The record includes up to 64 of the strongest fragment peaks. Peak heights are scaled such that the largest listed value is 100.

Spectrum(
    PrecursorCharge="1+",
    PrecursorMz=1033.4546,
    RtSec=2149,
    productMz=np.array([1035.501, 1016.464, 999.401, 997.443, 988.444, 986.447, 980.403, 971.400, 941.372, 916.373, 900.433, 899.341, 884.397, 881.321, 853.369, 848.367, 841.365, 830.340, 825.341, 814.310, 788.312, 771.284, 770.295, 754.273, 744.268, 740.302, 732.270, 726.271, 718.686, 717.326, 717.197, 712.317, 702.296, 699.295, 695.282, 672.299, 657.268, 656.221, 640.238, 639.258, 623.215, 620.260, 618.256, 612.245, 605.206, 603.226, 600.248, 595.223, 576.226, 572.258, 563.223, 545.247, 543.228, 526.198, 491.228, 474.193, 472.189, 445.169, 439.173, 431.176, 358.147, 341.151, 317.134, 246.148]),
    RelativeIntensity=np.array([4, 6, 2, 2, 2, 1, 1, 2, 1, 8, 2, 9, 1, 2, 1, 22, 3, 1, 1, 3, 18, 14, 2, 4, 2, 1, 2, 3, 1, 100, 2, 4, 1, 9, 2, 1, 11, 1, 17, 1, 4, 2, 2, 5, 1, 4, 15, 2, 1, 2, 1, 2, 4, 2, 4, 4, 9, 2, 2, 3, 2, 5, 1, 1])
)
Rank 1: GQMPENMQV 0.99
Mods: none
Formula: C41H68N12O15S2
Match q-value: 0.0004
Protein: Nuclear receptor subfamily 5 group A member 2 (NR5A2, O00482)
Position in protein: 60-68
Taxon: Homo sapiens
Precursor neutral mass: 1032.447 Da
Order not shown by the fragments: G1-Q2
Matched peaks: y2 at 246.148, y4 at 491.228, y5 at 620.260, y6 at 717.326, y7 at 848.367, b3 at 317.134, b5 at 543.228, b6 at 657.268, b7 at 788.312, b8 at 916.373, y4-NH3 at 474.193, y7-H2O at 830.340, b5-NH3 at 526.198, b6-H2O at 639.258, b6-NH3 at 640.238, b7-H2O at 770.295, b7-NH3 at 771.284, b8-NH3 at 899.341, internal-PEN at 341.151, internal-MPE at 358.147, internal-MPEN at 472.189, internal-PENMQ at 600.248

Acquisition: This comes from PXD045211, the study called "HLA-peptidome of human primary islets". The sample is from Homo sapiens. Conditions of this sample: material: pancreatic islets; clinical group: non-diabetic donor; treatment: none (untreated); extract: HLA class I-bound peptides (W6/32 immunoprecipitation). Peptides analyzed as is, no protease digest. Data acquired on timsTOF SCP.